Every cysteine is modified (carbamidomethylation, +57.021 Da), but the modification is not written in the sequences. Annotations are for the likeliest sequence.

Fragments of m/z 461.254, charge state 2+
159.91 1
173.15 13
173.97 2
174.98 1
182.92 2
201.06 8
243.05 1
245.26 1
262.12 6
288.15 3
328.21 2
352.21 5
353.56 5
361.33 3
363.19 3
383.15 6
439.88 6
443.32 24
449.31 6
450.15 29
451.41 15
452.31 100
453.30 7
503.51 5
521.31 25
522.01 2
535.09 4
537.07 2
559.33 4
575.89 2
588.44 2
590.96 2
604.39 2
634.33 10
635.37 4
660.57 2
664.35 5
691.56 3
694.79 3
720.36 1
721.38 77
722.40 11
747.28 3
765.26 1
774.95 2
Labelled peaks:
262.12 → y2
363.19 → y3
450.15 → y4
521.31 → y5
634.33 → y6
721.38 → y7
361.33 → y7++
201.06 → b2
288.15 → b3
559.33 → b6
747.28 → b8
383.15 → b4-H2O
173.15 → a2
452.31 → prec-H2O++
635.37 → y6 isotope
722.40 → y7 isotope
Proposed peptide: SLSLASTSR (confidence 0.99)
PTMs: none; Calculated mass: 920.4927 Da; Matched intensity: 72%; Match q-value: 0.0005; Precursor neutral mass: 920.493 Da; Residues whose order the peaks leave open: S1-L2

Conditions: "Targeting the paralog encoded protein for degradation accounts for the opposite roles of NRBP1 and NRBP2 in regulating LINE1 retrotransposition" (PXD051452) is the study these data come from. Biological source: Homo sapiens. For digestion, trypsin was used. Fragment m/z values are accurate only to about 0.5.